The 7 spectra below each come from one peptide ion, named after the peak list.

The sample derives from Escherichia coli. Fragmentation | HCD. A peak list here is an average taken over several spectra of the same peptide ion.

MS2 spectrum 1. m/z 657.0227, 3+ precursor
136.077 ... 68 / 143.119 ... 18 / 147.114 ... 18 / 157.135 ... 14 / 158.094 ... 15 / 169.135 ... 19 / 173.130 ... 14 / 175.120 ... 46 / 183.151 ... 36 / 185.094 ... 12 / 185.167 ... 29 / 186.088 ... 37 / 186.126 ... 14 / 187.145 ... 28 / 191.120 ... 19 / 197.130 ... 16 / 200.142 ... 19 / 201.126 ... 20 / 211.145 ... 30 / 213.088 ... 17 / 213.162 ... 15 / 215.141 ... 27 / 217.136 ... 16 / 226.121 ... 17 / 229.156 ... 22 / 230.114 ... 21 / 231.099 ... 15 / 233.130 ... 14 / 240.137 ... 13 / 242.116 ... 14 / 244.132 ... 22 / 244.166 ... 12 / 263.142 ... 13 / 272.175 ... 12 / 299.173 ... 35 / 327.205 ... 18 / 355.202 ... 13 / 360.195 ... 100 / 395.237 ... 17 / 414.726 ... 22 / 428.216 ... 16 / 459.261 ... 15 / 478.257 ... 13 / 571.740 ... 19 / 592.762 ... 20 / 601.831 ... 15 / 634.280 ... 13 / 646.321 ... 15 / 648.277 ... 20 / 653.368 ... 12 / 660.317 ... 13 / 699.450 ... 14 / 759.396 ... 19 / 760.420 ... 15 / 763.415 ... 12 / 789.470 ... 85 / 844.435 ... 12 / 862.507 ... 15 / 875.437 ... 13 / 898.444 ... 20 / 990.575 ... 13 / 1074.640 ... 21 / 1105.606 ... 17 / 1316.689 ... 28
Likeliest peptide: M[+15.9949]LERNPVVAALLDDGLAR [fairly confident, 90%]
Cleavages seen: 5 of 17
Order taken from the database: M1-N5, P6-V8, A9-L11, D13-A17
Peaks accounted for:
175.120: y1
646.321: y6
759.396: y7
660.317: b5
478.257: b8^2
158.094: y1-17
197.130: b2-64
653.368: b12-18^2
233.130: a2

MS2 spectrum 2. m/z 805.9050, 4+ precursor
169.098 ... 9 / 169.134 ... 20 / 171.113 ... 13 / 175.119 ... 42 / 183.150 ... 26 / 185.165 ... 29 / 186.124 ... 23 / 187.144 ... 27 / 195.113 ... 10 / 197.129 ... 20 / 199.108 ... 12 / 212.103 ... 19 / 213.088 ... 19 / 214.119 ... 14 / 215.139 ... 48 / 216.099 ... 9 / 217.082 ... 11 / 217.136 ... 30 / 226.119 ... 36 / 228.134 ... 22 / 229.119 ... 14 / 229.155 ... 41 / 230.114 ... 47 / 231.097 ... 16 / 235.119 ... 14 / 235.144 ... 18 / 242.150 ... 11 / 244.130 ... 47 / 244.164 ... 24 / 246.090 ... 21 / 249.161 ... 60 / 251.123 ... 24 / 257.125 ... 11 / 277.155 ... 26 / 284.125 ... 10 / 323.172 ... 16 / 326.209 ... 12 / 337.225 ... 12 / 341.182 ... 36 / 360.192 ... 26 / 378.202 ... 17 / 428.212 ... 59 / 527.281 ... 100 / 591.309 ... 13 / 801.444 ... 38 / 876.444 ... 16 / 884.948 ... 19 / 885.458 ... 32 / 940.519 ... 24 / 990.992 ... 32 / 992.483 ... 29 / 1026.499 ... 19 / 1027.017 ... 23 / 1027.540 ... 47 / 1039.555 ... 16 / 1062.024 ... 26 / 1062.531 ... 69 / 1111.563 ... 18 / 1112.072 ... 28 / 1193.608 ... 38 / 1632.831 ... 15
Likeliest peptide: LYTLMN[+0.9840]VYVAAPDHPIHQEPEPLSEVTR [fairly confident, 90%]
Cleavages seen: 11 of 27
Order taken from the database: L1-Y2, L4-Y8, P12-D13, H14-E19, P20-E21, P22-L23, S24-T27
Peaks accounted for:
175.119: y1
591.309: y5
801.444: y7
1027.540: y9
884.948: y15^2
990.992: y17^2
1026.499: y18^2
1062.024: y19^2
1111.563: y20^2
277.155: b2
378.202: b3
244.130: y4-17^2
876.444: y15-17^2
360.192: b3-18
249.161: a2
242.150: int(VAA)
284.125: int(APD)
885.458: y15^2 isotope
1027.017: y18^2 isotope
1112.072: y20^2 isotope

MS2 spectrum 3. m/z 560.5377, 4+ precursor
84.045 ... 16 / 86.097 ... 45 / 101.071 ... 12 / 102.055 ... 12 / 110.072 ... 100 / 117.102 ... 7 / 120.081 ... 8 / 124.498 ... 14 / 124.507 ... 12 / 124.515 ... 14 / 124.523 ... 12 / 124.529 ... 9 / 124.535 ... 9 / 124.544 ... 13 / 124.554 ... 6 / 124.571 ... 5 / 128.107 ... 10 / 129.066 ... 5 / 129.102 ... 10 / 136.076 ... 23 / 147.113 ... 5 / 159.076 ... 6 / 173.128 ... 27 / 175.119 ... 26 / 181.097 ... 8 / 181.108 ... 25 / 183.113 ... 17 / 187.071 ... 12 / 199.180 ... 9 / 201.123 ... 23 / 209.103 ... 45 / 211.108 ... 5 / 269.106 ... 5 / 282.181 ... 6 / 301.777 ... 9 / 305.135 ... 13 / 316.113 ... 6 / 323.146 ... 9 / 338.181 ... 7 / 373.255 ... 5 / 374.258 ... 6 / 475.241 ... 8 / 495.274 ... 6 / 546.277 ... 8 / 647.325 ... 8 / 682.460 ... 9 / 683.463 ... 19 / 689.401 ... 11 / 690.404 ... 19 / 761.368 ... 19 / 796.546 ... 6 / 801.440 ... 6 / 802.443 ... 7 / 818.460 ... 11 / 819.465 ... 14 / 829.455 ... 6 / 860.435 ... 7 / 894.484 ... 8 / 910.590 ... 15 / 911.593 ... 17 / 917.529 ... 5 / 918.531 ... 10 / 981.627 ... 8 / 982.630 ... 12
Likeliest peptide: LLMHITQGVAGEEVNTAHYR [fairly confident, 90%]
Cleavages seen: 9 of 19
Order taken from the database: L1-H4, I5-G8, V9-E13
Peaks accounted for:
175.119: y1
338.181: y2
475.241: y3
546.277: y4
647.325: y5
761.368: y6
860.435: y7
495.274: b4
894.484: b8
199.180: a2
316.113: int(GEE)
84.045: imm E-18
86.097: imm L/I
101.071: imm Q
102.055: imm E
110.072: imm H
136.076: imm Y

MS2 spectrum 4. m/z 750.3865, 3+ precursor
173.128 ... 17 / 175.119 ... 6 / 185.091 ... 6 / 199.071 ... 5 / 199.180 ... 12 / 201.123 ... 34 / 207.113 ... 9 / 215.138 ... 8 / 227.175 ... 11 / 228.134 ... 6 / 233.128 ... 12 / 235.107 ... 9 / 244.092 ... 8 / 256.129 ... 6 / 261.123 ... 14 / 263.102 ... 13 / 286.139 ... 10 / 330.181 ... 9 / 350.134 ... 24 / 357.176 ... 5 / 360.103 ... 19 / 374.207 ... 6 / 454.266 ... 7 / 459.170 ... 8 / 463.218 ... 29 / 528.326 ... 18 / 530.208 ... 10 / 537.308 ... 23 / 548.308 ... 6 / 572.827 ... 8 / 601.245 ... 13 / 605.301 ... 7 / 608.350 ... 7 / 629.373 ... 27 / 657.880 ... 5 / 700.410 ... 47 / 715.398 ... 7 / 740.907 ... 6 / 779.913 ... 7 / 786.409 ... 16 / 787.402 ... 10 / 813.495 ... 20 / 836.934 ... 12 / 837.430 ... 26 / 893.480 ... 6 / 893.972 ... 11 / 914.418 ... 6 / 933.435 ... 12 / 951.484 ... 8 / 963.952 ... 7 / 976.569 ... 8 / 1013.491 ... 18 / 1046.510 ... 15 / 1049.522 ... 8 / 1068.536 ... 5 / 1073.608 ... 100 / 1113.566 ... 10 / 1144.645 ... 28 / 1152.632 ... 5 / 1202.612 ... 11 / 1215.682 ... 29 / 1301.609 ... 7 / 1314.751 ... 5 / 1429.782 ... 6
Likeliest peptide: LSFDIN[+0.9840]EDVAAPYIATGARPK [confident, 99%]
Cleavages seen: 15 of 20
Order taken from the database: P12-Y13, G17-K21
Peaks accounted for:
528.326: y5
629.373: y6
700.410: y7
813.495: y8
1073.608: y10
537.308: y10^2
1144.645: y11
572.827: y11^2
1215.682: y12
608.350: y12^2
1314.751: y13
657.880: y13^2
1429.782: y14
715.398: y14^2
779.913: y15^2
837.430: y16^2
893.972: y17^2
951.484: y18^2
1068.536: y20^2
201.123: b2
463.218: b4
330.181: b3-18
173.128: a2
207.113: int(SF-28)
233.128: int(PY-28)
235.107: int(SF)
261.123: int(PY)
263.102: int(FD)
286.139: int(DVA)
350.134: int(SFD)
357.176: int(DVAA)
360.103: int(N[+0.9840]ED)
374.207: int(PYI)
459.170: int(N[+0.9840]EDV)

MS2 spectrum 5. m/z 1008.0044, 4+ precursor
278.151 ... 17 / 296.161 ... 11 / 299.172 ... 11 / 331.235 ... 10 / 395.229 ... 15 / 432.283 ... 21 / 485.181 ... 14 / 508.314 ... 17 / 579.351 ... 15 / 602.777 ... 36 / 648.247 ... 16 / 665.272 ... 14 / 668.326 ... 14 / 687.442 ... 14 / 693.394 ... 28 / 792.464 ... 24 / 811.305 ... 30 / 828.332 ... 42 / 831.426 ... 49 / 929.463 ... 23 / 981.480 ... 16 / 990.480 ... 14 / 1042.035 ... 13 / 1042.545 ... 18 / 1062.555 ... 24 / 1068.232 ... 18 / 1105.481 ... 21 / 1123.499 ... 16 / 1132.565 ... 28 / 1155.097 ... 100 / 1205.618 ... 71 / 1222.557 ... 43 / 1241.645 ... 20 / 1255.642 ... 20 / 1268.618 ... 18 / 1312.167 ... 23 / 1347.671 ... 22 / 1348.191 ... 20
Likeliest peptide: MAGAGNYYPPTVLANVTPEMTAFREEMFGPVAAITIAK [fairly confident, 90%]
Cleavages seen: 12 of 37
Order taken from the database: M1-Y7, P9-T11, N15-V16, P18-E19, M20-V31, A32-I34, I36-K38
Peaks accounted for:
331.235: y3
432.283: y4
687.442: y7
1042.035: y19^2
1155.097: y21^2
1205.618: y22^2
1312.167: y24^2
1347.671: y25^2
665.272: b7
828.332: b8
1123.499: b11
1222.557: b12
485.181: b6-17
648.247: b7-17
811.305: b8-17
1105.481: b11-18
1268.618: b24-17^2
278.151: int(PPT-18)
296.161: int(PPT)
299.172: int(LAN)
395.229: int(PPTV)
508.314: int(PPTVL)
579.351: int(PPTVLA)
1042.545: y19^2 isotope
1348.191: y25^2 isotope

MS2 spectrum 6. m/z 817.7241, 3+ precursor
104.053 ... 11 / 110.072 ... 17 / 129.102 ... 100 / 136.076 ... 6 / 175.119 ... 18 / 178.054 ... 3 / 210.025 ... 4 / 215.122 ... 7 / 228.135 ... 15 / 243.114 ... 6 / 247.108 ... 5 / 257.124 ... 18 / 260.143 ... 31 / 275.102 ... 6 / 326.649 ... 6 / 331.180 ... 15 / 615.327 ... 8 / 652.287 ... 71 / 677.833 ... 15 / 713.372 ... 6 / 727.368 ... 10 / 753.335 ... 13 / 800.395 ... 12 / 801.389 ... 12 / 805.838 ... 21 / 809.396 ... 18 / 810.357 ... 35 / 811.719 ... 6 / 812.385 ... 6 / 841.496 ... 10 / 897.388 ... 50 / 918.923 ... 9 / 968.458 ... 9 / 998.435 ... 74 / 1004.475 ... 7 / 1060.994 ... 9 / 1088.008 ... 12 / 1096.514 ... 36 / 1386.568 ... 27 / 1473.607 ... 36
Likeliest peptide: MKANAVLLHSC[+57.0215]EVTSGTPGC[+57.0215]YR [confident, 99%]
Cleavages seen: 14 of 21
Order taken from the database: M1-K2, N4-A5, C11-E12, P18-Y21
Peaks accounted for:
175.119: y1
652.287: y5
326.649: y5^2
753.335: y6
810.357: y7
897.388: y8
998.435: y9
1386.568: y12
1473.607: y13
805.838: y14^2
918.923: y16^2
968.458: y17^2
1060.994: y19^2
1096.514: y20^2
260.143: b2
331.180: b3
615.327: b6
841.496: b8
677.833: b12^2
727.368: b13^2
1088.008: y20-17^2
243.114: b2-17
811.719: parent-18^3
257.124: int(ANA)
104.053: imm M
110.072: imm H
136.076: imm Y

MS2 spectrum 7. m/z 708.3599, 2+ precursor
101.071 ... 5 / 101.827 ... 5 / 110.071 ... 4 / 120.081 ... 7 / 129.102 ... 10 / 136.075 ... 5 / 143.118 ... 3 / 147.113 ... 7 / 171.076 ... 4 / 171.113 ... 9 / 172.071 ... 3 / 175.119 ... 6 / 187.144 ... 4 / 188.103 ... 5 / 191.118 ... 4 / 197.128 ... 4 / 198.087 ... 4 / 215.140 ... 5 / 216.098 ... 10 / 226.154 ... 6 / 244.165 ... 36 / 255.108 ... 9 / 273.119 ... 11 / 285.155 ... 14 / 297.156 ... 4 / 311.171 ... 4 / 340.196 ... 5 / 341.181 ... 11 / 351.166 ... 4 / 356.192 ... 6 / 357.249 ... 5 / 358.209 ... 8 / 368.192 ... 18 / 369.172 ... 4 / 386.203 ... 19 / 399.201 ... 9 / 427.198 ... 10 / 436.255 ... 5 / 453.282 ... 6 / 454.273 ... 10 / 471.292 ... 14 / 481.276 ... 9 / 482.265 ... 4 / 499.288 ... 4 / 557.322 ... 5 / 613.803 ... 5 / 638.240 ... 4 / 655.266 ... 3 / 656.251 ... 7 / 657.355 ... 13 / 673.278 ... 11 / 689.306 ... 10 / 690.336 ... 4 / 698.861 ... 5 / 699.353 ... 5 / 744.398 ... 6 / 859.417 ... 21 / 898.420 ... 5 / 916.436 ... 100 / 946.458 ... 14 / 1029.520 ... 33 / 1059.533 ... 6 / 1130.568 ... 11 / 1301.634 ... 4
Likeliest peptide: LN[+0.9840]QLSN[+0.9840]QVDNLR [fairly confident, 90%]
Cleavages seen: 5 of 11
Order taken from the database: L1-Q3, Q7-L11
Peaks accounted for:
175.119: y1
744.398: y6
859.417: y7
946.458: y8
1059.533: y9
699.353: parent-18^2
101.071: imm Q